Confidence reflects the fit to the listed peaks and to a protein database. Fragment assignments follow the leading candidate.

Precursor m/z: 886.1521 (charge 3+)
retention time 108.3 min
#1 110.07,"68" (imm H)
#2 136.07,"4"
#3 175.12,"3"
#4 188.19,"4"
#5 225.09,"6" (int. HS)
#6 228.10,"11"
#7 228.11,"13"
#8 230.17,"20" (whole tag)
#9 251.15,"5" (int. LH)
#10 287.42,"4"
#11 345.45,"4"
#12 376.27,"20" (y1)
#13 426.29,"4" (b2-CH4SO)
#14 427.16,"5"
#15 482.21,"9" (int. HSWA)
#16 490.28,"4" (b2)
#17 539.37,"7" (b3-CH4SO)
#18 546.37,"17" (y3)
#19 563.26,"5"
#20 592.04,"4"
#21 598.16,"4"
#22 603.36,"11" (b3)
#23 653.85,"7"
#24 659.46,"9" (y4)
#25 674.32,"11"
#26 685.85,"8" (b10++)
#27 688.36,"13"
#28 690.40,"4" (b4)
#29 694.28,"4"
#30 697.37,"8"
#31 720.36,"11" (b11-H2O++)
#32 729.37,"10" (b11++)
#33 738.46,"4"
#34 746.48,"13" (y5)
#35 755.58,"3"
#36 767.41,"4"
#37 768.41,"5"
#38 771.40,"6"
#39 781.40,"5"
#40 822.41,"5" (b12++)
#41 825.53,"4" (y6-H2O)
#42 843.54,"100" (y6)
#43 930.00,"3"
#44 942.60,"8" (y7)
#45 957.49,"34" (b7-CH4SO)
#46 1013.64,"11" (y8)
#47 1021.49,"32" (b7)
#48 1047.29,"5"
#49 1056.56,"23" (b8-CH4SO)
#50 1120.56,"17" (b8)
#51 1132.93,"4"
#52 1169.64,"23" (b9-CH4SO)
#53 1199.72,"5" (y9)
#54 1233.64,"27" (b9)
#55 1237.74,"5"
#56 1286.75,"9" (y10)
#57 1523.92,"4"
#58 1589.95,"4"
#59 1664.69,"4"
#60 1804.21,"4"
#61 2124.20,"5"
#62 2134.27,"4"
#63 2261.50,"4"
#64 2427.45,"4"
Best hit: [TMT6plex]-M[Oxidation]LISSEDVLHSWAVPSLGLK[TMT6plex]
Estimated probability: 0.99
Chemical formula: C115[13C]8H200N26[15N]2O34S
Matched intensity: 74%
Backbone bonds with an ion: 15 of 19
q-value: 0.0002

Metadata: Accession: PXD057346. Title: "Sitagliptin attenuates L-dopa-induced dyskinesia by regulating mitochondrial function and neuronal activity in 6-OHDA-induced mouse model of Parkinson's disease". The analysed material came from Mus musculus. The sample: run type: fraction series; material: striatum; mixed conditions: vehicle + L-dopa and sitagliptin + L-dopa; fraction: fraction 03. Proteins were cut into peptides with trypsin. Run on Orbitrap Exploris 240, fragmented with HCD.